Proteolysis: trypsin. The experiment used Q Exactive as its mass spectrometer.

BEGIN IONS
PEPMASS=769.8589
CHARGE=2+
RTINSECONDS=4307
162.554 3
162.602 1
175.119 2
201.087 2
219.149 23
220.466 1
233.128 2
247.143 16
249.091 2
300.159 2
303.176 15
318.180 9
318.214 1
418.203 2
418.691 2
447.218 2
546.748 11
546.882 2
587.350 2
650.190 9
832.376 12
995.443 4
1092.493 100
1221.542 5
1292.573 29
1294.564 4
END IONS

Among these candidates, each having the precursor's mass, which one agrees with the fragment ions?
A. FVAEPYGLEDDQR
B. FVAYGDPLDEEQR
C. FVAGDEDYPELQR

A - FVAEPYGLEDDQR.

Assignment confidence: very high
Identified fragments:
y1 175.119
int AE 201.087
a2 219.149
b2 247.143
y2 303.176
b3 318.180
y3 418.203
b4 447.218
y9++ 546.748
y7 832.376
y8 995.443
y9 1092.493
y10 1221.542
y11 1292.573